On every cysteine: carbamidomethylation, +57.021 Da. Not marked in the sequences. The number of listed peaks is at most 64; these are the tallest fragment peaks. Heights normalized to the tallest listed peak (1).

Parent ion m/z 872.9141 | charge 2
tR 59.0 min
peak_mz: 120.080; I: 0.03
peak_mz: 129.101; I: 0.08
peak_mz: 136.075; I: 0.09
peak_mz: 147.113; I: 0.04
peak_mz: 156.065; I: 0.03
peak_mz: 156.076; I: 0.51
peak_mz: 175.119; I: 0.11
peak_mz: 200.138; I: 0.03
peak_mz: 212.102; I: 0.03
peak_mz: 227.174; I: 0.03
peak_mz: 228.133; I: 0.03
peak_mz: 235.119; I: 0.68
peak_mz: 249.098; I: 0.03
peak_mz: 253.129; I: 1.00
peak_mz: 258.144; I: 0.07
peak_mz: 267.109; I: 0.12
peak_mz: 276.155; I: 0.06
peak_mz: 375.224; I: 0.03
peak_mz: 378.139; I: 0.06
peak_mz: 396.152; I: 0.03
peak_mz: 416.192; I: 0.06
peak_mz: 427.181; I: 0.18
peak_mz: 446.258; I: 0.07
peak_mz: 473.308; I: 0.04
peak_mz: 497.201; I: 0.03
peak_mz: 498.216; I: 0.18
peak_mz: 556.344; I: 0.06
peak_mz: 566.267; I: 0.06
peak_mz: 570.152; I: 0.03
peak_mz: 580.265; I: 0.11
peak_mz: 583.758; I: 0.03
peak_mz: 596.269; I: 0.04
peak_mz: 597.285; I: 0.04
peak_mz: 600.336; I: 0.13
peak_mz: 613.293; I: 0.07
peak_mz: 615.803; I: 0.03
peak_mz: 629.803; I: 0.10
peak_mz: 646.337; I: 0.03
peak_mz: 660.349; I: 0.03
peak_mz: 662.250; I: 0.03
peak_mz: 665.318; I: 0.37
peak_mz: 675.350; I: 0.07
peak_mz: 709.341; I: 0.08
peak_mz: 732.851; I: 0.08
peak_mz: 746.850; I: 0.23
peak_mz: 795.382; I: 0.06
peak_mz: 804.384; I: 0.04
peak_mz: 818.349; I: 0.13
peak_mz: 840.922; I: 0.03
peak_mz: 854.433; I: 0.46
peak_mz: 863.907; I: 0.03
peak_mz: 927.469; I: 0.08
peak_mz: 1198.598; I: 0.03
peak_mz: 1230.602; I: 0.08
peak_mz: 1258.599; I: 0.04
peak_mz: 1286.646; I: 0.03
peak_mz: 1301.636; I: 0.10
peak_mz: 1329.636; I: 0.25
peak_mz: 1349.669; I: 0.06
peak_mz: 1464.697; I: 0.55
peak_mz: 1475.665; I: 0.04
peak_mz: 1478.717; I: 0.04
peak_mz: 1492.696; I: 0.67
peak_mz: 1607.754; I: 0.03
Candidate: HEEHERPPFVAYPH, probability 99%
PTMs: none | Formula: C80H109N23O22 | Monoisotopic mass: 1743.8118 Da | Mass error: +1.1 ppm | Share of listed intensity explained: 74% | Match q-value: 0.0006
Fragment matches:
y1	156.076
y2	253.129
y3	416.192
y8	927.469
y11	1349.669
y11^2+	675.350
y12	1478.717
y13	1607.754
y13^2+	804.384
b2	267.109
b3	396.152
b5	662.250
b6	818.349
b9^2+	580.265
b10	1258.599
b10^2+	629.803
b11	1329.636
b11^2+	665.318
b12	1492.696
b12^2+	746.850
b13^2+	795.382
y2-18	235.119
b2-18	249.098
b3-18	378.139
b8-17^2+	498.216
b12-17	1475.665
a10	1230.602
a11	1301.636
a12	1464.697
parent-18^2+	863.907
F immonium	120.080
Y immonium	136.075

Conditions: The sample analysed here came from Mus musculus. Sample details: genotype: wild type. Protein cleavage by trypsin. Spectra were recorded on Q Exactive Plus using HCD fragmentation.